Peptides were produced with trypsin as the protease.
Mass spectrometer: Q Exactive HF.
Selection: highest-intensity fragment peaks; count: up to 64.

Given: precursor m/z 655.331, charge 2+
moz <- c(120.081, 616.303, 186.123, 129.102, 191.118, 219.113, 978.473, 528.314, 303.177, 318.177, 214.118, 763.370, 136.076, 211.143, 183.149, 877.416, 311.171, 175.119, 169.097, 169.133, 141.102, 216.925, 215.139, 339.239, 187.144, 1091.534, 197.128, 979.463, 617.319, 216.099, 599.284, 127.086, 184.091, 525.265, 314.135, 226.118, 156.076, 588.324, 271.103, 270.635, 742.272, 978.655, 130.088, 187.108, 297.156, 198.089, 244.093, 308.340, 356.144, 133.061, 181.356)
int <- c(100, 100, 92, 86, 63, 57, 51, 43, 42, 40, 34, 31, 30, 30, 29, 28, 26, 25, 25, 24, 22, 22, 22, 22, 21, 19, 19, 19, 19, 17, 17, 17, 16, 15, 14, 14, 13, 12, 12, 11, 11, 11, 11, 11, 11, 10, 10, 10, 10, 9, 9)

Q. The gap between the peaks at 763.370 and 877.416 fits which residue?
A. Here the gap is 114.046, a match for asparagine (N) with its residue mass of 114.043.

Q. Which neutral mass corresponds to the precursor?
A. Neutral mass = 2 × (m/z − 1.00728) = 1308.647 Da.

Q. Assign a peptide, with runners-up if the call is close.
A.
* AFITNFPSEQR, confident

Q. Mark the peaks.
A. {"imm. F": 120.081, "y1": 175.119, "a2": 191.118, "b2": 219.113, "y2": 303.177, "PSE internal": 314.135, "y5-17": 599.284, "y5": 616.303, "y6": 763.370, "y7": 877.416, "y8": 978.473, "y9": 1091.534}

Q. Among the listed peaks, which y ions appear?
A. y1, y2, y5, y6, y7, y8 and y9.

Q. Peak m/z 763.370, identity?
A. That peak, m/z 763.370, is y6: the last 6 residues (FPSEQR), charge 1+.

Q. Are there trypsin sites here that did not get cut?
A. None were missed.

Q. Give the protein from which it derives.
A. FAD/NAD(P)-binding domain-containing protein (Aud_006460, A0A8E0QT75, Aspergillus udagawae), residues 272 to 282; it is shared, with other genes numbering 4.